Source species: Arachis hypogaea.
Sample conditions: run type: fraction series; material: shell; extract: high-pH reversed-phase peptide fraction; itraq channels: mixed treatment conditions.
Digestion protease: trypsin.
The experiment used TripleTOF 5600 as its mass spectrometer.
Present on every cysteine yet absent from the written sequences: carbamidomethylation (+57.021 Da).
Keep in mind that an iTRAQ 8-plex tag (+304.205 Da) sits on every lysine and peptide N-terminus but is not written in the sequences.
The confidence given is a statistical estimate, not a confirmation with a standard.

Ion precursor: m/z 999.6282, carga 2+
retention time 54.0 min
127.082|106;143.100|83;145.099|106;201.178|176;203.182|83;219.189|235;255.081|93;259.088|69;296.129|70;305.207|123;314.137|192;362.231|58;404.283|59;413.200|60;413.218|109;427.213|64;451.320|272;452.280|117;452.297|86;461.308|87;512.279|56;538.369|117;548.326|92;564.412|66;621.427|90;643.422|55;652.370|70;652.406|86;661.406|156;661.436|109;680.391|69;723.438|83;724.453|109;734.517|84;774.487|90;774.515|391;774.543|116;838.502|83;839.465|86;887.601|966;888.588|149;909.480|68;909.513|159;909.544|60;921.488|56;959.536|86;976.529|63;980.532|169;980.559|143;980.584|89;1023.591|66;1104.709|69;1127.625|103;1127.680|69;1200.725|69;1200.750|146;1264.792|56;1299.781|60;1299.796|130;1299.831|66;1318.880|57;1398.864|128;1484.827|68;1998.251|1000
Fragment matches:
451.32  y(1) +K
564.41  y(2) +L
621.43  y(3) +G
734.52  y(4) +I
1104.71  y(7) +ELQ
724.45  y(10)(2+) +ETI
452.28  b(1) +F
680.39  b(3) +VE
1023.59  b(6) +TIE
1200.75  y(8)-NH3
652.41  a(3)
Proposed sequence: FVETIELQIGLK
How sure: good
Calculated mass: 1997.2022 Da
Mass error: +19.8 ppm
Intensity explained: 14%
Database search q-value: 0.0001
Measured neutral mass: 1997.242 Da